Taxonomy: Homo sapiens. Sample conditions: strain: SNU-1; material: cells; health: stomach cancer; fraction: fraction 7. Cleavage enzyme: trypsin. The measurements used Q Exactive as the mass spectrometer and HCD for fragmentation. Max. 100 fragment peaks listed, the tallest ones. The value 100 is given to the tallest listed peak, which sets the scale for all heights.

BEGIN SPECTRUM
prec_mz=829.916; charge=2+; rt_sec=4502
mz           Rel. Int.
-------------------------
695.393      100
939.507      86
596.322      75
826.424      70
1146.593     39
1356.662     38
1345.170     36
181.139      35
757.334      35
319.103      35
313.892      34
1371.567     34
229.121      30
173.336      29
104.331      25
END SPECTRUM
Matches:
* GTGSSSSGVLMVGPNFR(+6) (0.90)
Molecular formula: C63[13C]6H113N21O24S
Monoisotopic mass: 1657.8189 Da
Explained intensity: 52%
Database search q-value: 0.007
Protein's organism: Homo sapiens
Neutral mass: 1657.817 Da
Order taken from the database: G1-V9, G13-F16
Annotation: 181.139 is y1, 596.322 is y5, 695.393 is y6, 826.424 is y7, 939.507 is y8